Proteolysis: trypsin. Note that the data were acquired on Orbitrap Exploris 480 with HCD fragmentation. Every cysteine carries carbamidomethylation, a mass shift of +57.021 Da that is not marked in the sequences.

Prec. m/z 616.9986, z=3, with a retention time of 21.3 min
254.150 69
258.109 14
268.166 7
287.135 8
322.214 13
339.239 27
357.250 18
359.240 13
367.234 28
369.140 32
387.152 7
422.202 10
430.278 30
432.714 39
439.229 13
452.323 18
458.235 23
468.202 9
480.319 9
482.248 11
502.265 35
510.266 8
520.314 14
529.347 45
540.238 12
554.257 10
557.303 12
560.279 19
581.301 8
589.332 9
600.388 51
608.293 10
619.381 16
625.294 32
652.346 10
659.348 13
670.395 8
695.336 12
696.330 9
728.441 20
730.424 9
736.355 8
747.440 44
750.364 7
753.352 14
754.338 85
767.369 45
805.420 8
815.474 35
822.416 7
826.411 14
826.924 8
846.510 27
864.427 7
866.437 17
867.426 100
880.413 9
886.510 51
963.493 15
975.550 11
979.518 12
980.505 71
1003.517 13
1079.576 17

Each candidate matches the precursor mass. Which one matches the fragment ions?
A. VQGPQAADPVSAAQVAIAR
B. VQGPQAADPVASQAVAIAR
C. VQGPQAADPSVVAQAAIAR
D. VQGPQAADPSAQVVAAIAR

B, peptide VQGPQAADPVASQAVAIAR. Per candidate, the matched b and y ions number 11 for A, 13 for B, 7 for C and 8 for D.

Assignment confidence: 99%
Marked peaks: 600.388 = y6 | 886.510 = y9 | 767.369 = b8 | 529.347 = y5 | 815.474 = y8 | 430.278 = y4 | 728.441 = y7 | 963.493 = b10 | 258.109 = AAD internal | 359.240 = y3 | 652.346 = b7 | 510.266 = b5 | 287.135 = ASQ internal | 581.301 = b6 | 864.427 = b9 | 268.166 = PVA internal